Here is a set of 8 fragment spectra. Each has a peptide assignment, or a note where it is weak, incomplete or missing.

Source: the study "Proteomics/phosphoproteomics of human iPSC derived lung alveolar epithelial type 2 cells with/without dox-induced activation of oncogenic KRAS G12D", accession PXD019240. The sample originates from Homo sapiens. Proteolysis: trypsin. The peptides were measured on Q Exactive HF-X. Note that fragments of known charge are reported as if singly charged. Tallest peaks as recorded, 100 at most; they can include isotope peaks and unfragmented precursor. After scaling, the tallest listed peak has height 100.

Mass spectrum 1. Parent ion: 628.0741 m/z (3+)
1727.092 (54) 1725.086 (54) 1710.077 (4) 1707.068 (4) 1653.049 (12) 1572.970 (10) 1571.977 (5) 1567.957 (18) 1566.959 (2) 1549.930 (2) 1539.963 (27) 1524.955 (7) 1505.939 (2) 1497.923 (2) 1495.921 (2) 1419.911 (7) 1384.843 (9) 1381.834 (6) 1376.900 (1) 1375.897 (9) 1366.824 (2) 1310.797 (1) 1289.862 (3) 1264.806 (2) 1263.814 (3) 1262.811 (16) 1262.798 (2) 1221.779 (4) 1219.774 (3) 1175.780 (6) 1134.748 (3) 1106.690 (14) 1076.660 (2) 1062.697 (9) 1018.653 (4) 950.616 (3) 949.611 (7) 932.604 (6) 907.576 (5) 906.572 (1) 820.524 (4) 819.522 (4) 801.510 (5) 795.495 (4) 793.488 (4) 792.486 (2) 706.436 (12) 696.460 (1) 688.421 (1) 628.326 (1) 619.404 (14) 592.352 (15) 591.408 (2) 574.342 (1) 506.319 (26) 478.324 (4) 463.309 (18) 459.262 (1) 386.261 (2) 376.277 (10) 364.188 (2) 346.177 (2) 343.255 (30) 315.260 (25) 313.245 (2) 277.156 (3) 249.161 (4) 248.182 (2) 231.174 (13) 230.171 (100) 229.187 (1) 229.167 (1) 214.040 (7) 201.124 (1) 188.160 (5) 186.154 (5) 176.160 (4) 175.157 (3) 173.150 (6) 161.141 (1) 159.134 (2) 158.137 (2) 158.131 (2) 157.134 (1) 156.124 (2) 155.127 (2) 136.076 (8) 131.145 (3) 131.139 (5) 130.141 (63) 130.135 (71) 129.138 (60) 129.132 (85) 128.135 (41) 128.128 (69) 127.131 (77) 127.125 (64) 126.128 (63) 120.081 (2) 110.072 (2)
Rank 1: [TMT6plex]-IYISLLK[TMT6plex]ESK[TMT6plex] picked at isotope +1 - 99%
Bond coverage: 9 of 9
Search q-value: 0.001
Assigned peaks: 126.128 = tag reporter; 127.125 = tag reporter; 127.131 = tag reporter; 128.128 = tag reporter; 128.135 = tag reporter; 129.132 = tag reporter; 129.138 = tag reporter; 130.135 = tag reporter; 130.141 = tag reporter; 131.139 = tag reporter; 131.145 = tag reporter; 136.076 = immonium Y; 230.171 = cleaved tag; 231.174 = cleaved tag 13C; 315.260 = a1; 343.255 = b1; 346.177 = internal-YIS-H2O; 364.188 = internal-YIS; 376.277 = y1; 463.309 = y2; 478.324 = a2; 506.319 = b2; 574.342 = y3-H2O; 591.408 = a3; 592.352 = y3; 619.404 = b3; 688.421 = b4-H2O; 706.436 = b4; 801.510 = b5-H2O; 819.522 = b5; 820.524 = b5 13C; 932.604 = b6; 949.611 = y4; 950.616 = y4 13C; 1062.697 = y5; 1175.780 = y6; 1262.811 = y7; 1263.814 = y7 13C; 1289.862 = b7; 1375.897 = y8; 1376.900 = y8 13C; 1505.939 = b9

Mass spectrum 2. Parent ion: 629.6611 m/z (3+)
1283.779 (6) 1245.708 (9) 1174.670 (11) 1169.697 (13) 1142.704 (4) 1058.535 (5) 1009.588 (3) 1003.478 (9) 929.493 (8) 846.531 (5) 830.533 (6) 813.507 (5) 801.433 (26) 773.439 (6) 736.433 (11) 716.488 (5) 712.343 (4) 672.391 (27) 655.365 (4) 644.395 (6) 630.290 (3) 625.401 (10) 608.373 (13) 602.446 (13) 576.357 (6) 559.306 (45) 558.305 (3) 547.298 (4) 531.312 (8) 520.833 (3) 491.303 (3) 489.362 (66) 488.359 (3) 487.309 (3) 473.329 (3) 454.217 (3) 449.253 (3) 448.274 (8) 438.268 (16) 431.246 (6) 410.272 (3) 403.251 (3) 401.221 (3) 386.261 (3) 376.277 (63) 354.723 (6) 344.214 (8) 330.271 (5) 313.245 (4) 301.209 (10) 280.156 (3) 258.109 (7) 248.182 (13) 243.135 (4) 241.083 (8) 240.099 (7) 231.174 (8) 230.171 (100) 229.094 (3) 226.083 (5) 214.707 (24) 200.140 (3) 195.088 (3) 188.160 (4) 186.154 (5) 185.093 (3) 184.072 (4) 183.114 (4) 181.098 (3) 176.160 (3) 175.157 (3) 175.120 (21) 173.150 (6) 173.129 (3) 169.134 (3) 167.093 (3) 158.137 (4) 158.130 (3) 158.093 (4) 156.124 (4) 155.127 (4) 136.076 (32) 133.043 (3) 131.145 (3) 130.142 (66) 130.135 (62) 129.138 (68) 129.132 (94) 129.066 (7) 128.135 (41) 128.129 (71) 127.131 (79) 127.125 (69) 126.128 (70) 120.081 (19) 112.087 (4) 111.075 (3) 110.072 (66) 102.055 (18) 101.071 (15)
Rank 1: [TMT6plex]-AHLGQFPGHNEFFR picked at isotope +1 - 70%
Assigned peaks: 101.071 = immonium Q; 102.055 = immonium E; 110.072 = immonium H; 111.075 = immonium H 13C; 112.087 = immonium R-NH3; 120.081 = immonium F; 126.128 = tag reporter; 127.125 = tag reporter; 127.131 = tag reporter; 128.129 = tag reporter; 128.135 = tag reporter; 129.132 = tag reporter; 129.138 = tag reporter; 130.135 = tag reporter; 130.142 = tag reporter; 131.145 = tag reporter; 158.093 = y1-NH3; 175.120 = y1; 230.171 = cleaved tag; 231.174 = cleaved tag 13C; 301.209 = b1; 410.272 = a2; 438.268 = b2; 608.373 = b4; 712.343 = y5; 736.433 = b5; 1003.478 = y8

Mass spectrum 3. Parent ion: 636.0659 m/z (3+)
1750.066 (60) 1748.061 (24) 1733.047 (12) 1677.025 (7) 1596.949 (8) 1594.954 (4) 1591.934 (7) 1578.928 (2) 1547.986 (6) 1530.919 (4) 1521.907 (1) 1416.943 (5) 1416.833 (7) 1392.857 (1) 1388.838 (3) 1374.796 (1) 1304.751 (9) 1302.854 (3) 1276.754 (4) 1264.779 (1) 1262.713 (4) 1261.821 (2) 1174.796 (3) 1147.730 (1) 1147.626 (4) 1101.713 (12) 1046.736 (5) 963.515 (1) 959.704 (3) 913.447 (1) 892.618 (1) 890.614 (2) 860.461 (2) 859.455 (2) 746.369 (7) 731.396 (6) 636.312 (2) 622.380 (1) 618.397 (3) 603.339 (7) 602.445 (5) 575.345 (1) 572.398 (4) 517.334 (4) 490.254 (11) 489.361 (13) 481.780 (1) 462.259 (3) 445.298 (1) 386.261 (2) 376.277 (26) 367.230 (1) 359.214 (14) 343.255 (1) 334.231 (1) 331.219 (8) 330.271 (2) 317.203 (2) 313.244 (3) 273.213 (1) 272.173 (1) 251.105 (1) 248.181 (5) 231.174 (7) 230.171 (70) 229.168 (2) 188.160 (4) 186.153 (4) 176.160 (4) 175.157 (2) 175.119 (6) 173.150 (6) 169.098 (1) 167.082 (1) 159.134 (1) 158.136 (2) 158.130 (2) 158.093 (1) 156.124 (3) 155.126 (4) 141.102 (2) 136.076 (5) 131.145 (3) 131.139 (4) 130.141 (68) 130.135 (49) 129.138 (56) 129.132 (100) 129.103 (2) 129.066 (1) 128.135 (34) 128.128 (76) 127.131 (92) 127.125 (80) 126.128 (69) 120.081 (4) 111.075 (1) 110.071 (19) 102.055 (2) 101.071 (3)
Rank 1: [TMT6plex]-EMLQQSK[TMT6plex]ILK[TMT6plex] picked at isotope +1 - 99%
Bond coverage: 9 of 9
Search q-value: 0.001
Assigned peaks: 101.071 = immonium Q; 102.055 = immonium E; 126.128 = tag reporter; 127.125 = tag reporter; 127.131 = tag reporter; 128.128 = tag reporter; 128.135 = tag reporter; 129.132 = tag reporter; 129.138 = tag reporter; 130.135 = tag reporter; 130.141 = tag reporter; 131.139 = tag reporter; 131.145 = tag reporter; 230.171 = cleaved tag; 231.174 = cleaved tag 13C; 331.219 = a1; 359.214 = b1; 376.277 = y1; 462.259 = a2; 489.361 = y2; 490.254 = b2; 575.345 = a3; 602.445 = y3; 603.339 = b3; 731.396 = b4; 859.455 = b5; 860.461 = b5 13C; 959.704 = y4; 1046.736 = y5; 1174.796 = y6; 1302.854 = y7; 1388.838 = a8; 1416.833 = b8

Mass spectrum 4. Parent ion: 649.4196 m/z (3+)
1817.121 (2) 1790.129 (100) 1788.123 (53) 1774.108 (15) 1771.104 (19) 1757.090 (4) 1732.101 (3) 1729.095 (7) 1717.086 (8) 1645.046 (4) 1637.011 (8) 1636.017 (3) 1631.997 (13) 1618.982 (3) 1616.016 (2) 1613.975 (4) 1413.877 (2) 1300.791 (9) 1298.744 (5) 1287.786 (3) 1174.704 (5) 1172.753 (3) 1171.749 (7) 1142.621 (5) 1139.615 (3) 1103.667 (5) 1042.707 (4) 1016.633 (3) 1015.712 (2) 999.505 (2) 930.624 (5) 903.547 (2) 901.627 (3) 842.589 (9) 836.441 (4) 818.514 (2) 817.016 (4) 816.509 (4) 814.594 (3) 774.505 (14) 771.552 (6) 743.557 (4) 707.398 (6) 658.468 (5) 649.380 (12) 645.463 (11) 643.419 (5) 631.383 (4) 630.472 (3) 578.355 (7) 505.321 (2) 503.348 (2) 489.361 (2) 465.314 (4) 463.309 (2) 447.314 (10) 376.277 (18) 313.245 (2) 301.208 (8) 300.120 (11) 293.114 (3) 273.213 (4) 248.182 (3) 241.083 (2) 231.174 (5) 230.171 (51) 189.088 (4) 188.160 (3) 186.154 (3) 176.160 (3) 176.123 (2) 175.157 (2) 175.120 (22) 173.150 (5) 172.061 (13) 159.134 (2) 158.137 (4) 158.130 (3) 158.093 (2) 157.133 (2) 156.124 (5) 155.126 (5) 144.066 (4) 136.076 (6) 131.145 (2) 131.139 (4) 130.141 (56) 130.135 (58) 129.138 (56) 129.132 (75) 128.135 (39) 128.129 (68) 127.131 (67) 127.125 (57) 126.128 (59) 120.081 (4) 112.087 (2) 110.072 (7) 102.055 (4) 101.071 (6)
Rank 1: [TMT6plex]-AK[TMT6plex]LASLEELK[TMT6plex]R picked at isotope +1 - 99%
Bond coverage: 10 of 10
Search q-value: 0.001
Assigned peaks: 102.055 = immonium E; 112.087 = immonium R-NH3; 126.128 = tag reporter; 127.125 = tag reporter; 127.131 = tag reporter; 128.129 = tag reporter; 128.135 = tag reporter; 129.132 = tag reporter; 129.138 = tag reporter; 130.135 = tag reporter; 130.141 = tag reporter; 131.139 = tag reporter; 131.145 = tag reporter; 158.093 = y1-NH3; 175.120 = y1; 176.123 = y1 13C; 230.171 = cleaved tag; 231.174 = cleaved tag 13C; 273.213 = a1; 301.208 = b1; 465.314 = b5(2+); 630.472 = a2; 645.463 = y3; 658.468 = b2; 743.557 = a3; 771.552 = b3; 774.505 = y4; 814.594 = a4; 842.589 = b4; 903.547 = y5; 1016.633 = y6; 1042.707 = b6; 1103.667 = y7; 1171.749 = b7; 1172.753 = b7 13C; 1174.704 = y8; 1287.786 = y9; 1300.791 = b8; 1413.877 = b9; 1645.046 = y10

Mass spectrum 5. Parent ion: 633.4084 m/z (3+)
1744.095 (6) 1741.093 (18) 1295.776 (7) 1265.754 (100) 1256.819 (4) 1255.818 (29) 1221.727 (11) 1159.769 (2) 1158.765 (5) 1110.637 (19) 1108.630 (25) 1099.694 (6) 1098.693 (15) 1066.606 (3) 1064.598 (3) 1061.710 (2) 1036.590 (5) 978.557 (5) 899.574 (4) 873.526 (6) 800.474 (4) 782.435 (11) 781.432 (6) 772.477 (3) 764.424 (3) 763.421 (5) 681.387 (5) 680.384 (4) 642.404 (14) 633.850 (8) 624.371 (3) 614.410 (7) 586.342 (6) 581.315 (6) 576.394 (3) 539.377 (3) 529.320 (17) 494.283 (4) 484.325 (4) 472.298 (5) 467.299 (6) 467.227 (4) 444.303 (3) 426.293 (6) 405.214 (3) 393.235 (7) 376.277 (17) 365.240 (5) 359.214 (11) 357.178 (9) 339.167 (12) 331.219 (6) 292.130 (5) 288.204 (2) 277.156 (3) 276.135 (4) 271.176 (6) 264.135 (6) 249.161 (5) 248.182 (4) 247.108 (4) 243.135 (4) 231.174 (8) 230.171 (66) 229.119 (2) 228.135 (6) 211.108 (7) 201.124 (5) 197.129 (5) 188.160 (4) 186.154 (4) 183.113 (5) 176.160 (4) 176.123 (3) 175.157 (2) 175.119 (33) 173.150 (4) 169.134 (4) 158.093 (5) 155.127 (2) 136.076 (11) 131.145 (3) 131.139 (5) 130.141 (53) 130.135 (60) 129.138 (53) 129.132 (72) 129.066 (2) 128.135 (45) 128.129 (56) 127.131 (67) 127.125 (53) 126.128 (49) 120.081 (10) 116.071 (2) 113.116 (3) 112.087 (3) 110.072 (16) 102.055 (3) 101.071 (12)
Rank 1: [TMT6plex]-ELGLPPK[TMT6plex]QTVK[TMT6plex] picked at isotope +1 - 99%
Bond coverage: 8 of 10
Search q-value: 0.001
Assigned peaks: 101.071 = immonium Q; 102.055 = immonium E; 126.128 = tag reporter; 127.125 = tag reporter; 127.131 = tag reporter; 128.129 = tag reporter; 128.135 = tag reporter; 129.132 = tag reporter; 129.138 = tag reporter; 130.135 = tag reporter; 130.141 = tag reporter; 131.139 = tag reporter; 131.145 = tag reporter; 230.171 = cleaved tag; 231.174 = cleaved tag 13C; 331.219 = a1; 359.214 = b1; 376.277 = y1; 444.303 = a2; 472.298 = b2; 529.320 = b3; 576.394 = y3; 614.410 = a4; 642.404 = b4; 1061.710 = y5; 1158.765 = y6; 1159.769 = y6 13C; 1255.818 = y7; 1256.819 = y7 13C

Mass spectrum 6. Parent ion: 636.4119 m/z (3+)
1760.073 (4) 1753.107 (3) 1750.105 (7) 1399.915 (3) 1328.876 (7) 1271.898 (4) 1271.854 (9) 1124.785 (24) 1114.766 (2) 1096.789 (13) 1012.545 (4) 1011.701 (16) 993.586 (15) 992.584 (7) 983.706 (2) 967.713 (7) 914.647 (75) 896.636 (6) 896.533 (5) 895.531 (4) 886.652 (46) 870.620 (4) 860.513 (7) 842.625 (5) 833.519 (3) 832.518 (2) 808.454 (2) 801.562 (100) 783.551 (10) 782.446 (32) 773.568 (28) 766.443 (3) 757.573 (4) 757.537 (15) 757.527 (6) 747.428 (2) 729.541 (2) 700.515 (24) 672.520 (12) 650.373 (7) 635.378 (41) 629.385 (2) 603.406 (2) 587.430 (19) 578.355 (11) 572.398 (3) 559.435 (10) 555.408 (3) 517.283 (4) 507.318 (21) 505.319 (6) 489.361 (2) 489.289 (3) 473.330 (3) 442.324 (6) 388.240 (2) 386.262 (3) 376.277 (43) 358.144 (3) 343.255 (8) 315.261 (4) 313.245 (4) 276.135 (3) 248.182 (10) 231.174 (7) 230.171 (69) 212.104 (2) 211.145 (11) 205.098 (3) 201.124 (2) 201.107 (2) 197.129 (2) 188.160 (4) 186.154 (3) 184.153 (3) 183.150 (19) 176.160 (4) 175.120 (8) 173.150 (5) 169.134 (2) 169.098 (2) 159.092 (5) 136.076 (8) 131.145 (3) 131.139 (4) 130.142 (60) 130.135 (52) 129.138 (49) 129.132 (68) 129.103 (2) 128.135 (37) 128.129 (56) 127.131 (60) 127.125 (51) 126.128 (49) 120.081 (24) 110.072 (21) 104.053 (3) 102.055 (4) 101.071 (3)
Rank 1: [TMT6plex]-K[TMT6plex]LTLPLFGAMK[TMT6plex] picked at isotope +1 - 99%
Bond coverage: 10 of 10
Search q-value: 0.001
Assigned peaks: 104.053 = immonium M; 120.081 = immonium F; 126.128 = tag reporter; 127.125 = tag reporter; 127.131 = tag reporter; 128.129 = tag reporter; 128.135 = tag reporter; 129.132 = tag reporter; 129.138 = tag reporter; 130.135 = tag reporter; 130.142 = tag reporter; 131.139 = tag reporter; 131.145 = tag reporter; 183.150 = internal-LP-CO; 184.153 = internal-LP-CO 13C; 205.098 = internal-FG; 211.145 = internal-LP; 230.171 = cleaved tag; 231.174 = cleaved tag 13C; 276.135 = internal-FGA; 376.277 = y1; 507.318 = y2; 559.435 = a1; 578.355 = y3; 587.430 = b1; 672.520 = a2; 700.515 = b2; 773.568 = a3; 782.446 = y5; 783.551 = b3-H2O; 801.562 = b3; 886.652 = a4; 895.531 = y6; 896.533 = y6 13C; 896.636 = b4-H2O; 914.647 = b4; 983.706 = a5; 992.584 = y7; 993.586 = y7 13C; 1011.701 = b5; 1096.789 = a6; 1124.785 = b6; 1271.854 = b7; 1328.876 = b8; 1399.915 = b9

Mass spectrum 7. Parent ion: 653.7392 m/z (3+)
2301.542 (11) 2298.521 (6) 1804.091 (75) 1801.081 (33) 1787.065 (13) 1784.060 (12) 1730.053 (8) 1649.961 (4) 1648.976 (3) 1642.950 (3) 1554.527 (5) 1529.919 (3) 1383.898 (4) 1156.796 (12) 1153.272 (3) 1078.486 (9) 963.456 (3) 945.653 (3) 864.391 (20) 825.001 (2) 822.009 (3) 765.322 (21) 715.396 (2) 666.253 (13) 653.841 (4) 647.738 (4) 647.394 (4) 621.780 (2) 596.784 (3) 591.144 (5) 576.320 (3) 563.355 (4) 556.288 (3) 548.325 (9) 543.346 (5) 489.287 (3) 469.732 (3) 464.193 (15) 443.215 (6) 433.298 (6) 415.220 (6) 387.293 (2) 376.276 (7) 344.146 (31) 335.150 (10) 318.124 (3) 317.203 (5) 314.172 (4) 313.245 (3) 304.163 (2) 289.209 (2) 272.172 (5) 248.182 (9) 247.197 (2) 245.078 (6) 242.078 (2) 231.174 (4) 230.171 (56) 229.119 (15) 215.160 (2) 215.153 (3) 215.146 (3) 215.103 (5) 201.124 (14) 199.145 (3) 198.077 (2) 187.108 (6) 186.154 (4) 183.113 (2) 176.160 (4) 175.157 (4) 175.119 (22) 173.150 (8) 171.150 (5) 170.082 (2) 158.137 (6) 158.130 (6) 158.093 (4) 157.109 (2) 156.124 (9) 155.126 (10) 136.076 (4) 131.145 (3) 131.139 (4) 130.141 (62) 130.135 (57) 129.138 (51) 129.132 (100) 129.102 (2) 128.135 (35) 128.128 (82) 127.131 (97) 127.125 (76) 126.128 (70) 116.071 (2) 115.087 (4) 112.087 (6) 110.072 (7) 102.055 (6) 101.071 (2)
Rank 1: [TMT6plex]-SATSPEGK[TMT6plex]K[TMT6plex]LPR picked at isotope +1 - 90%
Bond coverage: 6 of 11
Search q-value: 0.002
Assigned peaks: 102.055 = immonium E; 112.087 = immonium R-NH3; 126.128 = tag reporter; 127.125 = tag reporter; 127.131 = tag reporter; 128.128 = tag reporter; 128.135 = tag reporter; 129.132 = tag reporter; 129.138 = tag reporter; 130.135 = tag reporter; 130.141 = tag reporter; 131.139 = tag reporter; 131.145 = tag reporter; 157.109 = y1-H2O; 158.093 = y1-NH3; 175.119 = y1; 230.171 = cleaved tag; 231.174 = cleaved tag 13C; 272.172 = y2; 289.209 = a1; 317.203 = b1; 489.287 = b3; 548.325 = a4; 576.320 = b4; 1156.796 = y6

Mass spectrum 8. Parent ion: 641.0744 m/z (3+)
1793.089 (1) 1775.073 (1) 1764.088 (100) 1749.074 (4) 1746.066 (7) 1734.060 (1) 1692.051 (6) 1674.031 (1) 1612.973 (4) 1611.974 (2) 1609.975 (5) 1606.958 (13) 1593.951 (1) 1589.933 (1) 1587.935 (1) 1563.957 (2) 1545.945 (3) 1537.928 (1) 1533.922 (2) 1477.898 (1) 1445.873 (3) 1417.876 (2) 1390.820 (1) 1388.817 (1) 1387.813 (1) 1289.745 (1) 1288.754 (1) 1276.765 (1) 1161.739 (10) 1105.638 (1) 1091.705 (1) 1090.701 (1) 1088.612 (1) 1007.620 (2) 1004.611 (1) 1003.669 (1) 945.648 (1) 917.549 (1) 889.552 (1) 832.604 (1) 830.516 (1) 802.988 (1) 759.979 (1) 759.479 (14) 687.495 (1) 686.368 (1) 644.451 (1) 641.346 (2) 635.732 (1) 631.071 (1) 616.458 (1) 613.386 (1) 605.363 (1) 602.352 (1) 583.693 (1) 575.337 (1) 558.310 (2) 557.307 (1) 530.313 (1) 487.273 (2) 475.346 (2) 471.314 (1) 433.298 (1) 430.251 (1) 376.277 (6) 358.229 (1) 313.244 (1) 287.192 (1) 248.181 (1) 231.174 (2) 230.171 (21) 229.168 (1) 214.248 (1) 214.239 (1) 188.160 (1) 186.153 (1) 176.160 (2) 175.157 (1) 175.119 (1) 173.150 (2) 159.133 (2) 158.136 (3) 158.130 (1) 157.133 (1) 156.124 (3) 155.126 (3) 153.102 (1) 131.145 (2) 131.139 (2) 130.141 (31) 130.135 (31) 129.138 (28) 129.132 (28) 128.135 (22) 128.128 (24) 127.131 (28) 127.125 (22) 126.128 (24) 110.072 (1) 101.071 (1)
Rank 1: [TMT6plex]-GK[TMT6plex]DASGNK[TMT6plex]VK[TMT6plex] picked at isotope +1 - 99%
Bond coverage: 8 of 9
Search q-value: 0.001
Assigned peaks: 126.128 = tag reporter; 127.125 = tag reporter; 127.131 = tag reporter; 128.128 = tag reporter; 128.135 = tag reporter; 129.132 = tag reporter; 129.138 = tag reporter; 130.135 = tag reporter; 130.141 = tag reporter; 131.139 = tag reporter; 131.145 = tag reporter; 230.171 = cleaved tag; 231.174 = cleaved tag 13C; 287.192 = b1; 376.277 = y1; 475.346 = y2; 616.458 = a2; 644.451 = b2; 759.479 = b3; 830.516 = b4; 832.604 = y3; 889.552 = a5; 917.549 = b5; 1003.669 = y5; 1088.612 = b7; 1090.701 = y6; 1091.705 = y6 13C; 1161.739 = y7; 1276.765 = y8; 1417.876 = a8; 1445.873 = b8